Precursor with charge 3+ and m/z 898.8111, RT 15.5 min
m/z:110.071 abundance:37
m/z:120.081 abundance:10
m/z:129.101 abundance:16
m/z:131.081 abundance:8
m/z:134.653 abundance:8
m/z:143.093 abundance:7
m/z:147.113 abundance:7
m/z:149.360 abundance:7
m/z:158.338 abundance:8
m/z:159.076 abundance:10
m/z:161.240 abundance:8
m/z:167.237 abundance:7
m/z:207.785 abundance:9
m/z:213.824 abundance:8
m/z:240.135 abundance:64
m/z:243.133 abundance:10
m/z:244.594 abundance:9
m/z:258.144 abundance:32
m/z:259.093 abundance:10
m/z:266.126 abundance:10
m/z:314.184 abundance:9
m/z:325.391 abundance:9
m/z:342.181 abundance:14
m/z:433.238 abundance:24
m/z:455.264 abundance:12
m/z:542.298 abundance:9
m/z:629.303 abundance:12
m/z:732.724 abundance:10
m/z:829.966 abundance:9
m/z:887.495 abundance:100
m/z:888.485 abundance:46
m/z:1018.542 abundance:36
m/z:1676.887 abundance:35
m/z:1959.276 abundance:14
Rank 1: ASVLEEELKDALIHQMPPFISAQK
How sure: 90%
PTMs: none | Formula: C121H196N30O37S | Matched intensity: 71% | Bond coverage: 6 of 23 | Measured neutral mass: 2693.411 Da | Order not fixed by the main ion series: A1-S2, L4-Q15, P17-I20, S21-Q23
Labelled peaks:
y8: 887.495
b3-18: 240.135
immonium H: 110.071
y9: 1018.542
b15: 1676.887
b3: 258.144
y4: 433.238
y1-18: 129.101
int PPF: 342.181
int PPFI: 455.264
b2: 159.076
immonium F: 120.081
int EE: 259.093
int LE: 243.133
int HQ: 266.126
int PPFIS: 542.298
a2: 131.081
y1: 147.113

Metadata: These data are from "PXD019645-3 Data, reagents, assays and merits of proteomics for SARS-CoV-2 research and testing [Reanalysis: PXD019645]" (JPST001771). Cleavage enzyme: trypsin. Spectra were acquired on Orbitrap Fusion Lumos.